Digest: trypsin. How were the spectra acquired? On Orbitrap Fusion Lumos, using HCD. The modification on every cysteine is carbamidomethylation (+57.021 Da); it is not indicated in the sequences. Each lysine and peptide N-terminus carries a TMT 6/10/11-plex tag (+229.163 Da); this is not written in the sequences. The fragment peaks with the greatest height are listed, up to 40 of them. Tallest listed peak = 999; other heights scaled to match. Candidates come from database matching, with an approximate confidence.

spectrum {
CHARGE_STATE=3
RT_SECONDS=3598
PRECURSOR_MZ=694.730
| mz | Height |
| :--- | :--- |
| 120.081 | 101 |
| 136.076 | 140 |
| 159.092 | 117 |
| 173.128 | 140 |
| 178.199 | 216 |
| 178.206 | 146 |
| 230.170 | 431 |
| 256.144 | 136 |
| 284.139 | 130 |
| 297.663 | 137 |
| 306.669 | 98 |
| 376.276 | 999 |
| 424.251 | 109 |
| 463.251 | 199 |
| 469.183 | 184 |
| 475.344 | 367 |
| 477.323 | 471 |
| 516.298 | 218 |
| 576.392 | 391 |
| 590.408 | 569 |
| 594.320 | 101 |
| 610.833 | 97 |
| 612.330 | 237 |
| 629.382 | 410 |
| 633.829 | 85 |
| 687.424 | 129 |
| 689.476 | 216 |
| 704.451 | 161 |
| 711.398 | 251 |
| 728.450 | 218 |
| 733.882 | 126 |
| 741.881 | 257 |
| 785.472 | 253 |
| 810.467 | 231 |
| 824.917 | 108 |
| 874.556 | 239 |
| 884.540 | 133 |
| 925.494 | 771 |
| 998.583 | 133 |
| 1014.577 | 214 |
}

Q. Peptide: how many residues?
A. Peptide length = 15 residues.

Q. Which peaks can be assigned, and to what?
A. immonium W (159.092), intact tag (230.170), b3^2+ (256.144), internal PW (284.139), b4-18^2+ (297.663), b4^2+ (306.669), y1 (376.276), b2 (424.251), b7^2+ (463.251), y2 (477.323), y3 (590.408), b4-18 (594.320), b4 (612.330), y4 (689.476), b5 (711.398), b6 (810.467), y6 (874.556), b7 (925.494)

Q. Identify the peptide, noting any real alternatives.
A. GHSTVVDPWGQVLTK
Estimated confidence: 0.99
Also possible: none found

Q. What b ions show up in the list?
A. b2, b3, b4, b5, b6 and b7.

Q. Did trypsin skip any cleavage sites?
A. Missed sites: 0.

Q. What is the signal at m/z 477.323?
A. The signal at m/z 477.323 corresponds to y2, namely the last 2 residues (TK), charge 1+.

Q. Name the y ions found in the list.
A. y1, y2, y3, y4 and y6.